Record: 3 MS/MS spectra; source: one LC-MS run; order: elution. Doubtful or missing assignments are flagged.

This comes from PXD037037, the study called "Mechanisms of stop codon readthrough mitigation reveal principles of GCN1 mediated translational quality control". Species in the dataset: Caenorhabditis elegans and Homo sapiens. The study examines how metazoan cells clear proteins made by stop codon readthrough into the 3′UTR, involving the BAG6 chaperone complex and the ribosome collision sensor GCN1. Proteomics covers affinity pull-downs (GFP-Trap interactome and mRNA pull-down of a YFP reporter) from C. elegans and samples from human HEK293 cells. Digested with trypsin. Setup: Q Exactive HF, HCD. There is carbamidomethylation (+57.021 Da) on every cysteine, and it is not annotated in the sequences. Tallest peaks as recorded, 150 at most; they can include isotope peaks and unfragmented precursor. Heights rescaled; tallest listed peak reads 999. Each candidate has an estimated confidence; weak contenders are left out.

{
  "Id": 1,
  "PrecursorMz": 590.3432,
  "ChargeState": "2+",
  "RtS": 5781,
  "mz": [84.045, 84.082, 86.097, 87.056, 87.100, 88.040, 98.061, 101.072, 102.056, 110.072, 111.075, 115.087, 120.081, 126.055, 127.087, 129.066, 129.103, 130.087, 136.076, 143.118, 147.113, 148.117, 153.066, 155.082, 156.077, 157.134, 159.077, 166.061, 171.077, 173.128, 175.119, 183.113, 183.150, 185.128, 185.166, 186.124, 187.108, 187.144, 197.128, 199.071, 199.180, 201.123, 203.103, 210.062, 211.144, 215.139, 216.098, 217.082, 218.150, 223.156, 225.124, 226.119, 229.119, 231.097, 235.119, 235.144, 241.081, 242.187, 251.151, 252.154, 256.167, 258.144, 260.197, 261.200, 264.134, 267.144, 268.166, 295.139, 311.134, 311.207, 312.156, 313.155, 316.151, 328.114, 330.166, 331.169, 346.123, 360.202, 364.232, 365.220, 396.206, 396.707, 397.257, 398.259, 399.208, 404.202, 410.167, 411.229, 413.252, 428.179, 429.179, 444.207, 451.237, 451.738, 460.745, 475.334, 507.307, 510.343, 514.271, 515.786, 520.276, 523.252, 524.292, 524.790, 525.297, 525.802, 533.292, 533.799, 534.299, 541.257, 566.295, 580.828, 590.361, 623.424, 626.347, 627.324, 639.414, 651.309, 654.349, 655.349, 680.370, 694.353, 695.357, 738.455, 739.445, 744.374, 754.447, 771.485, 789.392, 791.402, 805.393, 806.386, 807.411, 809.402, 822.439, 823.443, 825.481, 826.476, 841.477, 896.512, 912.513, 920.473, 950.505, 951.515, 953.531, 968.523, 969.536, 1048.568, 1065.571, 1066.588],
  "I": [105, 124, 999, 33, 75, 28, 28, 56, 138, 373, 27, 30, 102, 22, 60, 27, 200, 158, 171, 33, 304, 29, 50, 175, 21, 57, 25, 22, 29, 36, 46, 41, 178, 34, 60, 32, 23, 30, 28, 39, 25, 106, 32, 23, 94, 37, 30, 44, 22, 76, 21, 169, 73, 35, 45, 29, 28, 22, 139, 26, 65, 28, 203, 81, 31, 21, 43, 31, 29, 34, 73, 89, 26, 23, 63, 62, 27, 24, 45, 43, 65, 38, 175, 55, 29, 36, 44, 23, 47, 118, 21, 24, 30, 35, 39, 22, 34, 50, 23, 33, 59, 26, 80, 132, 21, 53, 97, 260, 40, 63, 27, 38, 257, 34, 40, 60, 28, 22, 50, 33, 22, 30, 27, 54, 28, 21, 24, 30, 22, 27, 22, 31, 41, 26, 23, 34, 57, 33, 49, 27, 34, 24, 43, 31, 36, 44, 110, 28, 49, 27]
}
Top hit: unknown

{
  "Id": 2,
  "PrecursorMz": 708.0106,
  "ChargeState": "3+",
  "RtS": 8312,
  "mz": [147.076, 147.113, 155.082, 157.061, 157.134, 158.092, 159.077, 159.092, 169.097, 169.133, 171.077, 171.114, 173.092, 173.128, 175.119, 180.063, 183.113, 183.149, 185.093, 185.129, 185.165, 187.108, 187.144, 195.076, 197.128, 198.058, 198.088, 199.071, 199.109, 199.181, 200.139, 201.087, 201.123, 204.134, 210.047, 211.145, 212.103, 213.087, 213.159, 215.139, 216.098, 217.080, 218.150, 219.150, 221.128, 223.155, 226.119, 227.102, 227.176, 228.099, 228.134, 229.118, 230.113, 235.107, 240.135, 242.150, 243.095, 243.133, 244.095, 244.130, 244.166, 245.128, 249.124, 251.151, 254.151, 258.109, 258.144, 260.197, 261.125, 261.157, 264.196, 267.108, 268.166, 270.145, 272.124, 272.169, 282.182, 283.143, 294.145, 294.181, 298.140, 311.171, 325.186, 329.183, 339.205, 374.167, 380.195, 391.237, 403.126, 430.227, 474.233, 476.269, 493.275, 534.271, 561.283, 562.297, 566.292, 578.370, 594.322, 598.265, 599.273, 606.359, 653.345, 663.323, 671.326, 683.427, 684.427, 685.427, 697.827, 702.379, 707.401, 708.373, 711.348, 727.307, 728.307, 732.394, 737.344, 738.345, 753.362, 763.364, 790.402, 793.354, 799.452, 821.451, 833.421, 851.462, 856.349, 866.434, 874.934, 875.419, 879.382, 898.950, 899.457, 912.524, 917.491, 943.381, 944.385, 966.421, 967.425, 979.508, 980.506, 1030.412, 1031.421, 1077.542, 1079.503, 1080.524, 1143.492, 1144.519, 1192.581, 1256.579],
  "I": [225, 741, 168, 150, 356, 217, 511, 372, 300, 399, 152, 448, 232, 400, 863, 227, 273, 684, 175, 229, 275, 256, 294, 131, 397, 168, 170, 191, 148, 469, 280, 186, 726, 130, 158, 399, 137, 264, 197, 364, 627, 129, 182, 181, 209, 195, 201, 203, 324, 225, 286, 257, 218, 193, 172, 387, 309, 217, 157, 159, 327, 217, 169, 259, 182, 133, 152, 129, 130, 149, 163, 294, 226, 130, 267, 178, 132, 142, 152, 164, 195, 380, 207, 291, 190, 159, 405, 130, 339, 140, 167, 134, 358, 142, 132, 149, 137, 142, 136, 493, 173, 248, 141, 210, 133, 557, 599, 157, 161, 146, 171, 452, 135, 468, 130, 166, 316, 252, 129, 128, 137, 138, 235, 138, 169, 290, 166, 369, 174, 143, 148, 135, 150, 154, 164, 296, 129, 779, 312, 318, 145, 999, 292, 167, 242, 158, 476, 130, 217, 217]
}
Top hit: ASSQLLEHLISSEEFREM(ox), 99%
Calculated mass: 2121.0048 Da; Precursor mass error: +2.4 ppm; Backbone bonds with an ion: 9 of 17; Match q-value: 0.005; Order not shown by the fragments: A1-S2, S3-Q4, L5-H8, F15-M18
Fragment annotation: 159.08 b2, 228.10 b3-H2O, 374.17 b4, 598.27 y4, 599.27 y4 M+1, 727.31 y5, 728.31 y5 M+1, 856.35 y6, 866.43 b8, 874.93 y14^2, 879.38 y7-CH4SO, 943.38 y7, 944.39 y7 M+1, 966.42 y8-CH4SO, 967.43 y8-CH4SO M+1, 1030.41 y8, 1031.42 y8 M+1, 1079.50 y9-CH4SO, 1143.49 y9, 1192.58 y10-CH4SO, 1256.58 y10

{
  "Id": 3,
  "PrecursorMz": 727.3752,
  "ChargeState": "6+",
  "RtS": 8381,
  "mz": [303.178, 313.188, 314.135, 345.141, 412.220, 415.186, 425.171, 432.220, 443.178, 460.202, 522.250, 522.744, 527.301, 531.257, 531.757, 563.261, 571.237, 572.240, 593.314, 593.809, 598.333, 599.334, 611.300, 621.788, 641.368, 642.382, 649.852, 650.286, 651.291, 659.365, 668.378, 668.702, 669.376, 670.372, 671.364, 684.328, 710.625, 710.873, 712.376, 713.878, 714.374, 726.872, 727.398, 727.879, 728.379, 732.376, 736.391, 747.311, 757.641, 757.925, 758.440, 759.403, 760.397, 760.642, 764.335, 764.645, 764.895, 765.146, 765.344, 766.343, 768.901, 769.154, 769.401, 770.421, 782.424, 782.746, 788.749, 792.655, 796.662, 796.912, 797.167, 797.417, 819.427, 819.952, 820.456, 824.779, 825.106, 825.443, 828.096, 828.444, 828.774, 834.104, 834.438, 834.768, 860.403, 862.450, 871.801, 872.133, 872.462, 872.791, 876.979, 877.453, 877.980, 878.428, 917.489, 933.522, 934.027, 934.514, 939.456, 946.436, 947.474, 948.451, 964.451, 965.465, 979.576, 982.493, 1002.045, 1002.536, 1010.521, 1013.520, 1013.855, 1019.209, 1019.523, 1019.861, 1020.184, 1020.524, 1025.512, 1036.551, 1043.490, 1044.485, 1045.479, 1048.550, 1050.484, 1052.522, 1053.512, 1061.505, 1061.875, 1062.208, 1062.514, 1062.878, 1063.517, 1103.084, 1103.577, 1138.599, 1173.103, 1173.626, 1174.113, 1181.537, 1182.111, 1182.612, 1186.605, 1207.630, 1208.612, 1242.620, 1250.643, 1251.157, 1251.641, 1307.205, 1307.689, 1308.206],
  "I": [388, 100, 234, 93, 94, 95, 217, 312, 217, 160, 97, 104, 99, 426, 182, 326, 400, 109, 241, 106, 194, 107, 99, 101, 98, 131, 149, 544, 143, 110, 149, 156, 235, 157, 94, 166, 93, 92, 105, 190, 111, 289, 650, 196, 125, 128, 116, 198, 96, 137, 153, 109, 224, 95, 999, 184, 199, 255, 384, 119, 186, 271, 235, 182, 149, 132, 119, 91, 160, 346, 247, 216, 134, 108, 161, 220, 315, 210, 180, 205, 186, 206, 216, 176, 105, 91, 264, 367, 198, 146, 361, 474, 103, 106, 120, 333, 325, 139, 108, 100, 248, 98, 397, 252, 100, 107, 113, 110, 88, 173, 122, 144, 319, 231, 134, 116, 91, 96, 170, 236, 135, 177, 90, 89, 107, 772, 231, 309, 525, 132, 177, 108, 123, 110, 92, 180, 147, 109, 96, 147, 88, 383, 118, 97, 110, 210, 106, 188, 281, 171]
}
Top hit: IQAVDDRHIHLQLVNIHMAASHLPESEQIPSLNSMEQR as its M+2 isotope, 98%
Calculated mass: 4356.1856 Da; Backbone bonds with an ion: 24 of 37; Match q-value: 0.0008; Order not shown by the fragments: I1-A3, V4-I9, M18-A19, P24-E27, S31-L32, Q37-R38
Fragment annotation: 303.18 y2, 313.19 b3, 314.14 PES internal, 345.14 SEQ internal, 412.22 PSLN internal, 415.19 y3-NH3, 432.22 y3, 443.18 PESE internal, 522.25 y9-H2O^2, 522.74 y9-NH3^2, 531.26 y9^2, 531.76 y9^2 M+1, 563.26 y4, 571.24 PESEQ internal, 572.24 PESEQ internal M+1, 593.31 b10^2, 649.85 b11^2, 650.29 y5, 651.29 y5 M+1, 668.38 b17^3, 713.88 b12^2, 714.37 b12^2 M+1, 747.31 y6-NH3, 759.40 b20^3, 764.34 y6, 770.42 b13^2, 819.95 b14^2, 820.46 b14^2 M+1, 834.10 b22^3, 834.44 b22^3 M+1, 834.77 b22^3 M+2, 860.40 y7-NH3, 871.80 b23^3, 872.13 b23^3 M+1, 872.46 b23^3 M+2, 872.79 b23^3 M+3, 876.98 b15^2, 933.52 b16^2, 934.03 b16^2 M+1, 946.44 y8-H2O, 964.45 y8, 1002.05 b17^2, 1019.21 b27^3, 1043.49 y9-H2O, 1044.49 y9-NH3, 1045.48 y9-NH3 M+1, 1048.55 b9, 1061.51 y9, 1061.88 b28^3, 1062.21 b28^3 M+1, 1062.51 y9 M+1, 1063.52 y9 M+2, 1103.08 b19^2, 1103.58 b19^2 M+1, 1138.60 b20^2, 1173.10 b21-H2O^2, 1173.63 b21-NH3^2, 1182.11 b21^2, 1182.61 b21^2 M+1, 1250.64 b22^2, 1307.21 b23^2